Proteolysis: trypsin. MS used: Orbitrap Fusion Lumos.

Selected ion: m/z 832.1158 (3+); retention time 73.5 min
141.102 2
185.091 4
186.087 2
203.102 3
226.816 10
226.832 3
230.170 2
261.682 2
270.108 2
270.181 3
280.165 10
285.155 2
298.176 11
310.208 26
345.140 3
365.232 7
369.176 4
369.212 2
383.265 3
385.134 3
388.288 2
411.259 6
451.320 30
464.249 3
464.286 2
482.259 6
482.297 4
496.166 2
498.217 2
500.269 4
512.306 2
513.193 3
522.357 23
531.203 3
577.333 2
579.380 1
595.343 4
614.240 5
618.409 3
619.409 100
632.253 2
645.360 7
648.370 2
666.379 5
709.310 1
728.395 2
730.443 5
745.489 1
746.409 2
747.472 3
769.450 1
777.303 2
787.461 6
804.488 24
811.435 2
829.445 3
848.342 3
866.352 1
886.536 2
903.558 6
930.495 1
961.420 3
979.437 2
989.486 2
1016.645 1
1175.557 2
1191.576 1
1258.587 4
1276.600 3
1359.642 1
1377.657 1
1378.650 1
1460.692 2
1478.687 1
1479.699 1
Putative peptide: TTPSIIAYTQDGETLVGQPAK[TMTpro] - almost certain, 99%
Modified residues: a TMTpro tag on K21; Formula: C104[13C]7H181N25[15N]2O37; Bond coverage: 10 of 20; Observed mass: 2493.326 Da; Residues the ladder does not order: P3-I5, I6-E13
Peak assignments: 185.091 b2-H2O, 186.087 internal-GQ, 203.102 b2, 261.682 y2++, 270.181 internal-LVG, 280.165 internal-PSI-H2O, 285.155 internal-VGQ, 298.176 internal-PSI, 310.208 y3++, 345.140 internal-TQD, 369.176 b4-H2O, 411.259 internal-PSII, 451.320 y1, 482.259 b5-H2O, 482.297 internal-PSIIA, 500.269 b5, 522.357 y2, 595.343 b6-H2O, 619.409 y3, 645.360 internal-PSIIAY, 666.379 b7-H2O, 730.443 y4-NH3, 747.472 y4, 787.461 y5-NH3, 804.488 y5, 829.445 b8-H2O, 886.536 y6-NH3, 903.558 y6, 930.495 b9-H2O, 1016.645 y7, 1359.642 b13-H2O, 1377.657 b13, 1378.650 b13 M+1, 1460.692 b14-H2O, 1478.687 b14, 1479.699 b14 M+1